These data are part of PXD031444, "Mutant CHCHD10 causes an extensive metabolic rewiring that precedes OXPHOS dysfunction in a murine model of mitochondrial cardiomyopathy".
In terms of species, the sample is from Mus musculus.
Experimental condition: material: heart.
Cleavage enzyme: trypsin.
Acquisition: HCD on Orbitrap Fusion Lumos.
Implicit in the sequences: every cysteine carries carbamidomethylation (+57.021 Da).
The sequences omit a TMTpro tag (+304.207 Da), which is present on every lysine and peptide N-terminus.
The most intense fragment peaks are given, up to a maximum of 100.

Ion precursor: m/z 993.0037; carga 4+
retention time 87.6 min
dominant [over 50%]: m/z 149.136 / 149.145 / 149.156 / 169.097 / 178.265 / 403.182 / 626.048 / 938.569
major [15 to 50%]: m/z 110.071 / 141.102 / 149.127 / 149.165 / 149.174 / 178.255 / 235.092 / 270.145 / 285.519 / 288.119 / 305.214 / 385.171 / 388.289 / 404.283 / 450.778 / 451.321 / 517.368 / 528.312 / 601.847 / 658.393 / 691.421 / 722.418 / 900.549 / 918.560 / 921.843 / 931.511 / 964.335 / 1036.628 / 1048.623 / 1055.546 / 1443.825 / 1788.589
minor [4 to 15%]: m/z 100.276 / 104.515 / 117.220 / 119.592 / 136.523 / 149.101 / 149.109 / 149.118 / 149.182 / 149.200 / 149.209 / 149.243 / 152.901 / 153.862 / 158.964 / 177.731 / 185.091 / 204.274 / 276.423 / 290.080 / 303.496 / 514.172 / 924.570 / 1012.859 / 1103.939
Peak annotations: 235.092 y2, 403.182 y4, 404.283 b1, 517.368 b2, 918.560 b6, 528.312 b7^2, 601.847 b8^2, 658.393 b9^2, 1443.825 b10, 722.418 b10^2, 938.569 b11^2, 626.048 b11^3, 1036.628 b13^2, 691.421 b13^3, 1055.546 b22^3, 288.119 y3-H2O, 385.171 y4-H2O, 900.549 b6-H2O, 270.145 internal PAT, 110.071 imm H, 305.214 cleaved tag
Interpretation: VIQATTHFLQKPVPGFEECEDEVTSDPATD
Posterior probability: 0.90
Other candidates: none in contention
Modified residues: only the fixed ones
Formula: C162[13C]14H272N38[15N]4O59S
Precursor error: +5.3 ppm
Matched intensity: 43%
Bond coverage: 12 of 29
From protein: Protein farnesyltransferase subunit beta (Fntb, Q8K2I1)
Protein's organism: Mus musculus